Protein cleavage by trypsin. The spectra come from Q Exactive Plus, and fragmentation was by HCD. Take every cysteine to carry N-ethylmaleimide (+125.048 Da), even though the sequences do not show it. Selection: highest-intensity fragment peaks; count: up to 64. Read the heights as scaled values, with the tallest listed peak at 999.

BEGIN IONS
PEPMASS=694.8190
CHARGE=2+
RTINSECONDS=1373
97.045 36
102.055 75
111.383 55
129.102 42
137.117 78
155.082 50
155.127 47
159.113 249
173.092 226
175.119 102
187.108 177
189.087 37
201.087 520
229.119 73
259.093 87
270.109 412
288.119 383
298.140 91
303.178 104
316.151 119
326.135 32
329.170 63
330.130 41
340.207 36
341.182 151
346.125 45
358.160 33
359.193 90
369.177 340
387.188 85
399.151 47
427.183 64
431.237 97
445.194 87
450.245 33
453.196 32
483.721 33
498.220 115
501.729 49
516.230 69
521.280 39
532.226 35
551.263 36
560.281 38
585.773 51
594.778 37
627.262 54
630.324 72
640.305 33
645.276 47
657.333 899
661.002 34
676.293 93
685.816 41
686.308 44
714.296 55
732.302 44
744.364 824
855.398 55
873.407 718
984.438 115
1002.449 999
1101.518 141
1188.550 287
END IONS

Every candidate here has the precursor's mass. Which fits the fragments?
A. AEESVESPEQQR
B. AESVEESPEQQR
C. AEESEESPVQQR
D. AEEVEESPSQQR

AESVEESPEQQR, candidate B.

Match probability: 0.99
Annotation:
ion	m/z
immonium E	102.055
internal SV-CO	159.113
a(2)	173.092
y(1)	175.119
internal SV	187.108
b(2)	201.087
internal VE	229.119
internal EE	259.093
b(3)-H2O	270.109
b(3)	288.119
internal ESV-H2O	298.140
y(2)	303.178
internal ESV	316.151
internal EES	346.125
internal VEE	358.160
a(4)	359.193
b(4)-H2O	369.177
b(4)	387.188
y(3)	431.237
internal ESVE	445.194
b(5)-H2O	498.220
y(8)++	501.729
b(5)	516.230
y(9)++	551.263
y(4)	560.281
y(10)-H2O++	585.773
y(10)++	594.778
b(6)-H2O	627.262
y(5)-NH3	640.305
b(6)	645.276
y(5)	657.333
prec-H2O++	685.816
prec-NH3++	686.308
b(7)-H2O	714.296
b(7)	732.302
y(6)	744.364
y(7)-H2O	855.398
y(7)	873.407
y(8)-H2O	984.438
y(8)	1002.449
y(9)	1101.518
y(10)	1188.550